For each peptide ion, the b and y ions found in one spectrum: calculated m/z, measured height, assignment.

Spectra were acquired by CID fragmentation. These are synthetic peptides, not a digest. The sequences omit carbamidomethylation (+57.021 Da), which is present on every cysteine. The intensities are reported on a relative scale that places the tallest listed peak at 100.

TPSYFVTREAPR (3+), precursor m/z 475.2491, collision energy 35
136.589 (1) y2++
172.108 (1) y3++
175.119 (1) y1
199.108 (10) b2
236.629 (1) y4++
272.172 (1) y2
286.140 (1) b3
314.680 (1) y5++
343.209 (2) y3
365.204 (2) y6++
414.738 (6) y7++
449.203 (2) b4
472.251 (1) y4
476.748 (1) b8++
488.272 (18) y8++
541.269 (1) b9++
569.804 (13) y9++
576.788 (1) b10++
596.271 (1) b5
613.320 (100) y10++
625.314 (1) b11++
628.353 (1) y5
661.846 (22) y11++
695.340 (1) b6
729.400 (1) y6
796.388 (1) b7
828.469 (1) y7
952.489 (1) b8
1081.531 (1) b9
1152.568 (1) b10

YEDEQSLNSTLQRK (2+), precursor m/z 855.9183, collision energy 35
293.113 (8) b2
303.214 (6) y2
408.140 (13) b3
431.272 (10) y3
480.285 (1) y8++
523.801 (5) y9++
537.183 (7) b4
544.357 (13) y4
587.831 (10) y10++
645.404 (23) y5
652.352 (54) y11++
665.241 (10) b5
709.865 (62) y12++
732.436 (41) y6
752.273 (7) b6
774.387 (13) y13++
782.866 (7) b13++
846.479 (100) y7
865.357 (3) b7
959.563 (26) y8
979.400 (2) b8
1046.595 (64) y9
1066.432 (5) b9
1167.480 (1) b10
1174.654 (20) y10
1280.564 (1) b11
1303.696 (7) y11
1408.623 (1) b12
1418.723 (7) y12
1547.766 (1) y13
1564.724 (4) b13

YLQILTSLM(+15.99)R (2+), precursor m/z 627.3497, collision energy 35
175.119 (1) y1
277.155 (18) b2
312.163 (1) y5++
322.154 (15) y2
368.705 (2) y6++
405.213 (56) b3
425.247 (1) y7++
435.238 (22) y3
489.276 (40) y8++
518.297 (48) b4
522.270 (80) y4
545.818 (6) y9++
623.318 (2) y5
631.381 (2) b5
732.429 (37) b6
736.402 (100) y6
819.461 (6) b7
849.486 (69) y7
932.545 (5) b8
977.545 (37) y8
1079.581 (7) b9
1090.629 (1) y9

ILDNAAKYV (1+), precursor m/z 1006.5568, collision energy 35
281.150 (1) y2
342.202 (1) b3
409.245 (6) y3
456.245 (1) b4
480.282 (4) y4
527.282 (8) b5
551.319 (1) y5
598.320 (19) b6
665.362 (9) y6
726.414 (20) b7
780.389 (5) y7
889.478 (100) b8
893.473 (1) y8